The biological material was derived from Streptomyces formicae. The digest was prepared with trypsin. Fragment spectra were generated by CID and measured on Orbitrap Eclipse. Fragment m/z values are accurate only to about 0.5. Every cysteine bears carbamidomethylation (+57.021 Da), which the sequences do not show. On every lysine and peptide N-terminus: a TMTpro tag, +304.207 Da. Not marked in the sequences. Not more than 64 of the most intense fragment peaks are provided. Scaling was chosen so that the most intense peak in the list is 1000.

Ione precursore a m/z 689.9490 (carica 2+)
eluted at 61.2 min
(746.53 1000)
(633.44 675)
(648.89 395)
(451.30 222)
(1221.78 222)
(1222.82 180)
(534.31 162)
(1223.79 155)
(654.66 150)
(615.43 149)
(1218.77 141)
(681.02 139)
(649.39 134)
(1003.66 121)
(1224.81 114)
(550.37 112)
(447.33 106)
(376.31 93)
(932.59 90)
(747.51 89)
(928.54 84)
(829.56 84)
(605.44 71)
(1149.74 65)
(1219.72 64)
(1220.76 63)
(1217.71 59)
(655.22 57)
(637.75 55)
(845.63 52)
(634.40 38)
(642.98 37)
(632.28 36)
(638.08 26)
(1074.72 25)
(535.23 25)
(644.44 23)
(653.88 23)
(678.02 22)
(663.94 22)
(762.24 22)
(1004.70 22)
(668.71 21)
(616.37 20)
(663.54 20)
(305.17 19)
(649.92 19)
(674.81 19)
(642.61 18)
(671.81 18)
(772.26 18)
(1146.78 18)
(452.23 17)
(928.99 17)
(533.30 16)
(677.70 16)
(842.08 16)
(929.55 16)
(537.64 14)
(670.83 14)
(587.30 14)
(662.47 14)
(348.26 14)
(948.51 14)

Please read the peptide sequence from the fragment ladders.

Charge 2+ and m/z 689.9490 put the neutral mass of the precursor at 1377.883 Da.

Reading from the C-terminal end, the y series starts at water plus a proton (19.018):
y1 451.30: +432.28 = K(+304.21)
y2 550.37: +99.07 = V
y3 649.39: +99.02 = V
y4 746.53: +97.14 = P
y5 845.63: +99.10 = V
y6 932.59: +86.96 = S
y7 1003.66: +71.07 = A
Delta (MH+ - last y): 375.23 = A with the terminal +304.21

Reading from the N-terminal end, the b series starts at a proton (1.007):
b1 376.31: +375.30 = A with the terminal +304.21
b2 447.33: +71.02 = A
b3 534.31: +86.98 = S
b4 633.44: +99.13 = V
b6 829.56: +196.12 = possibly P + V
b7 928.54: +98.98 = V
MH+ minus water minus the last b ion: 432.34 = K(+304.21)

Sequence matched: AASVPVVK (theoretical mass 1377.884 Da).

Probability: 99%
Labelled peaks: a1 (348.26) | b1 (376.31) | b2 (447.33) | y1 (451.30) | y1 isotope (452.23) | b3 (534.31) | b3 isotope (535.23) | y2 (550.37) | a4 (605.44) | b4-H2O (615.43) | b4 (633.44) | b4 isotope (634.40) | y3 (649.39) | p-H2O++ (681.02) | y4 (746.53) | y4 isotope (747.51) | b6 (829.56) | y5 (845.63) | b7 (928.54) | y6 (932.59) | y7 (1003.66) | y7 isotope (1004.70)